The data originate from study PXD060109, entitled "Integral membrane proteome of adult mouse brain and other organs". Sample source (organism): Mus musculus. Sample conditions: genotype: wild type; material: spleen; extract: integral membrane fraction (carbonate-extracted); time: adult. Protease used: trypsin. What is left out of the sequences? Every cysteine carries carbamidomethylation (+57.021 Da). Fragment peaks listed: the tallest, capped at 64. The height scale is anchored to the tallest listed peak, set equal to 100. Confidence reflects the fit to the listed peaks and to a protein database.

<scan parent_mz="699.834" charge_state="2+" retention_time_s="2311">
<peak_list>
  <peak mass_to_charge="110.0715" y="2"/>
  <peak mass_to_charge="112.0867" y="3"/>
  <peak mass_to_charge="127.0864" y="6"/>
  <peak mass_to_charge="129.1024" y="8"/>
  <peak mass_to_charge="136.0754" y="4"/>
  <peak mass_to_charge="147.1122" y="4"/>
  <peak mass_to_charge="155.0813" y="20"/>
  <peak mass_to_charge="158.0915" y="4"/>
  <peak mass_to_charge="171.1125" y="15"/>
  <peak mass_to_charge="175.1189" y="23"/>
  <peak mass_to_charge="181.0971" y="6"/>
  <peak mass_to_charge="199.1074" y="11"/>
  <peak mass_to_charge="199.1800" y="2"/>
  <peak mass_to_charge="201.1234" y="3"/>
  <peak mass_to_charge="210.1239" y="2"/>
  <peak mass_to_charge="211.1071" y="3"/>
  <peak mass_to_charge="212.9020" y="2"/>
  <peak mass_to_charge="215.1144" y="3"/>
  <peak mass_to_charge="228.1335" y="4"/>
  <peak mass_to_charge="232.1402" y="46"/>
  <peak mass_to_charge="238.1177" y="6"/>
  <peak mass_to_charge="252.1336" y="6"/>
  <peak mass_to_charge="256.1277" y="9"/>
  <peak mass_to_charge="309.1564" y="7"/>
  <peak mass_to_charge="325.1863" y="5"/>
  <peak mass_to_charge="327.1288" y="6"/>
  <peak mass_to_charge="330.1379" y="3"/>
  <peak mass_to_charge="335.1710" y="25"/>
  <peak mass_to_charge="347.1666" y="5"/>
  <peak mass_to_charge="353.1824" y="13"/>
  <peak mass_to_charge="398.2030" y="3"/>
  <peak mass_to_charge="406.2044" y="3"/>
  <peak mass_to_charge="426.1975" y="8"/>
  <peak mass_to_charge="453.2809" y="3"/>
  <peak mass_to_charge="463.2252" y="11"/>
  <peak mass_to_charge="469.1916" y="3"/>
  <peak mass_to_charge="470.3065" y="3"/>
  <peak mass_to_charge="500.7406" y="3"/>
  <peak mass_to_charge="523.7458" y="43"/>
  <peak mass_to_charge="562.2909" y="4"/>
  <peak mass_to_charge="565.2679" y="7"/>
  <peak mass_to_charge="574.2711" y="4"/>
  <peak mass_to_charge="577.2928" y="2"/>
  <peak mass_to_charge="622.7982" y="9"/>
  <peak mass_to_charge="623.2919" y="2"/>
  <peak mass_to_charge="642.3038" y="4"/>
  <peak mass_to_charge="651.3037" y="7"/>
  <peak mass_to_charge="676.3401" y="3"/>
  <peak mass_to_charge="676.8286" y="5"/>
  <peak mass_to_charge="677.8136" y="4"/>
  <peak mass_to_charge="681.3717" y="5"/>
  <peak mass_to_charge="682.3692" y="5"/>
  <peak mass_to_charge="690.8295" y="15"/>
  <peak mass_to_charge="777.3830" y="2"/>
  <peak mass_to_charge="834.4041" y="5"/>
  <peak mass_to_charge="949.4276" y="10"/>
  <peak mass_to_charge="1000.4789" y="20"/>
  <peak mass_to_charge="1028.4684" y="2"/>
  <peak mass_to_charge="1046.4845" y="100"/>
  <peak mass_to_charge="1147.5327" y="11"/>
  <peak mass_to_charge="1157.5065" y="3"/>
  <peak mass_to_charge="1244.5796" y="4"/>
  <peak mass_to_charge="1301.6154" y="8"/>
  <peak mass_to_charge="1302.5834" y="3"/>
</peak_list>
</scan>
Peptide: PGPTPS[Formyl]GTNVGSSGR
Probability correct: 90%
Lower-ranked matches: none
Mods: formylation on S6 | Share of listed intensity explained: 77% | Bonds covered: 13 of 14 | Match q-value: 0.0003 | Neutral mass: 1397.653 Da | Residues the ladder does not order: none
Peak assignments:
* 175.1189 = y1
* 232.1402 = y2
* 406.2044 = y4
* 463.2252 = y5
* 562.2909 = y6
* 676.3401 = y7
* 777.3830 = y8
* 834.4041 = y9
* 949.4276 = y10
* 1046.4845 = y11
* 523.7458 = y11++
* 1147.5327 = y12
* 574.2711 = y12++
* 1244.5796 = y13
* 622.7982 = y13++
* 1301.6154 = y14
* 651.3037 = y14++
* 155.0813 = b2
* 252.1336 = b3
* 353.1824 = b4
* 158.0915 = y1-NH3
* 215.1144 = y2-NH3
* 1028.4684 = y11-H2O
* 642.3038 = y14-H2O++
* 335.1710 = b4-H2O
* 127.0864 = a2
* 325.1863 = a4
* 690.8295 = parent-H2O++
* 171.1125 = internal PT-CO
* 181.0971 = internal PT-H2O
* 199.1074 = internal PT
* 238.1177 = internal GPT-H2O
* 256.1277 = internal GPT
* 112.0867 = immonium R-NH3